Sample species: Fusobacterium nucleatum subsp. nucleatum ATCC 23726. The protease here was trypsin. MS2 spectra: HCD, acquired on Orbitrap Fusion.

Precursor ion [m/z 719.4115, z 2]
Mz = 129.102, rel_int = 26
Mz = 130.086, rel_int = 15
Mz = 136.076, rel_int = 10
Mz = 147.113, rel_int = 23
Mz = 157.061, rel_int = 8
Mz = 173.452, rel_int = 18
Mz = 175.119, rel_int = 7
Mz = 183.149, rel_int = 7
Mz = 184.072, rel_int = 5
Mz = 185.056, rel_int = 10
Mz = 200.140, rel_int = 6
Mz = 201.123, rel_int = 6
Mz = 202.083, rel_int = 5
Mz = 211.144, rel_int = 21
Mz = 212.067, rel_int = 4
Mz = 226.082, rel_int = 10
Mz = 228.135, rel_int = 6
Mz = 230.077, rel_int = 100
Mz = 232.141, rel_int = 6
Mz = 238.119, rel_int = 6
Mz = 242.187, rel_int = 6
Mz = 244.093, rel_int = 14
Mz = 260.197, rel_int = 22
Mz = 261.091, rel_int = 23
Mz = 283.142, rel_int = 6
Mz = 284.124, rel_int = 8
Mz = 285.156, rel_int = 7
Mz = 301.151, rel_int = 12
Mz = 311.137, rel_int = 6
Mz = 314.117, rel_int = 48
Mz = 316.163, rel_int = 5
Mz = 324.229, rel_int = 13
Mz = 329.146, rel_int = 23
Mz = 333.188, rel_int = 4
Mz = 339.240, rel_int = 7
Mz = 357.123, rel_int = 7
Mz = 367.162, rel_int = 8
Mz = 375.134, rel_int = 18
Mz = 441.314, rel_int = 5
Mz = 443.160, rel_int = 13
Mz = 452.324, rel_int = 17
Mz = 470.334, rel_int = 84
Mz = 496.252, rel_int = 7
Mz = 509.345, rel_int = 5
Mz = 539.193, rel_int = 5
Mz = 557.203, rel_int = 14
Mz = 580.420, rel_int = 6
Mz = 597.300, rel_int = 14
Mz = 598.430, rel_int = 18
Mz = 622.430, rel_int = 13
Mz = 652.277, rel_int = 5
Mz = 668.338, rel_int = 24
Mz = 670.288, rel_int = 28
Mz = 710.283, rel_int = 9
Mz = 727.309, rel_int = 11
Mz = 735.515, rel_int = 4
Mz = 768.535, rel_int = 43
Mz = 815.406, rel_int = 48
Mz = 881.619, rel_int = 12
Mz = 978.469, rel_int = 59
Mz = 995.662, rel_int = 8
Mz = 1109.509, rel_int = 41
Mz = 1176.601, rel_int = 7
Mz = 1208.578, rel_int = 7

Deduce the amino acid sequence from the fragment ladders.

With m/z 719.4115 and charge 2+, the precursor has a neutral mass of 1436.808 Da.

y series, read from the C-terminus, starting from water plus a proton (19.018):
y1 147.113: +128.095 = K
y2 260.197: +113.084 = L/I
y4 470.334: +210.137 = tentatively L/I + P, order unknown
y5 598.430: +128.096 = K
y7 768.535: +170.105 = tentatively A + V, or G + L/I, order unknown
y8 881.619: +113.084 = L/I
y9 995.662: +114.043 = N
Between the last y ion and the whole peptide (MH+): 442.15 = a stretch that the mass alone does not identify

Start at 1.007 (a proton) and follow the b series from the N-terminus:
b? 314.117: +313.110 = a stretch that the mass alone does not identify
b? 443.160: +129.043 = E
b? 557.203: +114.043 = N
b? 670.288: +113.085 = L/I
b? 727.309: +57.021 = G

Joining the ladders at b 727.309 and y 598.430: 113.08 = L/I

Sequence with mass gaps: <gap 313.110>ENLGLK<gap 210.137>LK. Any L could be I.

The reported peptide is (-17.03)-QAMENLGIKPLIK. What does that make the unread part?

(-17.03)-QAM accounts for the 313.110 gap (calc. 313.110).
PL accounts for the 210.137 gap (calc. 210.137).
The peptide's calculated mass is 1436.806 Da.

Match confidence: 0.99
Fragment annotation: 129.102 y1-H2O, 130.086 y1-NH3, 147.113 y1, 242.187 y2-H2O, 260.197 y2, 285.156 internal NLG, 314.117 b3, 324.229 internal PLI, 339.240 internal IKP, 357.123 internal MEN-H2O, 375.134 internal MEN, 441.314 y8++, 443.160 b4, 452.324 y4-H2O, 470.334 y4, 539.193 b5-H2O, 557.203 b5, 598.430 y5, 652.277 b6-H2O, 670.288 b6, 710.283 b7-NH3, 727.309 b7, 768.535 y7, 881.619 y8, 995.662 y9